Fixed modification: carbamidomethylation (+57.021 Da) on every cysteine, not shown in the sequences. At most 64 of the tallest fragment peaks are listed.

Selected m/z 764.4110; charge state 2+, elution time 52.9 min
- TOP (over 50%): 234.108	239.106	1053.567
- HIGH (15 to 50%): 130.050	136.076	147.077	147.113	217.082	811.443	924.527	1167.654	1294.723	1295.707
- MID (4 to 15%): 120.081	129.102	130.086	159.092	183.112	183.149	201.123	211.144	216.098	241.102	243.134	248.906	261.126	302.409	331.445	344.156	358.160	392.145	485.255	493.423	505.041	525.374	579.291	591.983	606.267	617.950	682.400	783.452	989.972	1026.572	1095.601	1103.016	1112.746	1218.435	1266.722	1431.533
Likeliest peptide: RNVQALEIELQSQ
Reliability: secure
Chemical formula: C64H110N20O23
Precursor mass error: +1.4 ppm
Share of listed intensity explained: 41%
Labelled peaks:
130.050 → y1-NH3+
147.077 → y1+
216.098 → y2-H2O+
217.082 → y2-NH3+
234.108 → y2+
344.156 → y3-H2O+
682.400 → b6+
783.452 → a7+
811.443 → b7+
924.527 → b8+
1053.567 → b9+
1266.722 → a11+
1294.723 → b11+

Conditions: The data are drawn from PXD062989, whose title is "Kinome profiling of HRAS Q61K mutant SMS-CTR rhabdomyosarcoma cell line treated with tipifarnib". Sample origin: Homo sapiens. Experimental condition: strain: SMS-CTR; material: rhabdomyosarcoma cell line; genotype: HRAS Q61K mutant; extract: multiplexed kinase inhibitor bead enrichment. Digestion protease: trypsin. Fragment spectra were generated by HCD and measured on Q Exactive HF.